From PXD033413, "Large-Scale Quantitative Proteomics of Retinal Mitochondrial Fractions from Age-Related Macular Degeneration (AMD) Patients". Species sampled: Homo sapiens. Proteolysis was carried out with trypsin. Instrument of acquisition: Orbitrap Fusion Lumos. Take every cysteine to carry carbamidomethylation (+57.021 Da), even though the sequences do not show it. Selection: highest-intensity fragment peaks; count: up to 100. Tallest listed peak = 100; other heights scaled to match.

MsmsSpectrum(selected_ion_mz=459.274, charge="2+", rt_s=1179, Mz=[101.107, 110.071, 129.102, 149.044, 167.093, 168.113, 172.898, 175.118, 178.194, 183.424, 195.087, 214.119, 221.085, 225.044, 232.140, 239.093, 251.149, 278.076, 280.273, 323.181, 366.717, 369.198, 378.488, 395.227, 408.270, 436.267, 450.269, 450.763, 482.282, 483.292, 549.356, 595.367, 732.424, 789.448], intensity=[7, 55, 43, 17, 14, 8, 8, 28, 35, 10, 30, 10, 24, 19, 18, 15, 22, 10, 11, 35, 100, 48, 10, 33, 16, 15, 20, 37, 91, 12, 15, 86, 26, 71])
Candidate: KGHLIHGR
Chance of being right: 99%
Other contenders: none found
Mods: none
Theoretical neutral mass: 916.5355 Da
Explained intensity: 76%
Bond coverage: 7 of 7
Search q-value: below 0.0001
Protein match: Acid ceramidase (ASAH1, Q13510)
Protein's organism: Homo sapiens
Observed mass: 916.533 Da
Order taken from the database: none
Assigned peaks:
| m/z | ion |
|---|---|
| 175.118 | y1 |
| 232.140 | y2 |
| 369.198 | y3 |
| 482.282 | y4 |
| 595.367 | y5 |
| 732.424 | y6 |
| 366.717 | y6(2+) |
| 789.448 | y7 |
| 395.227 | y7(2+) |
| 323.181 | b3 |
| 436.267 | b4 |
| 168.113 | b2-18 |
| 101.107 | a1 |
| 408.270 | a4 |
| 450.269 | precursor-18(2+) |
| 450.763 | precursor-17(2+) |
| 167.093 | internal GH-28 |
| 195.087 | internal GH |
| 251.149 | internal HL |
| 110.071 | Imm-H |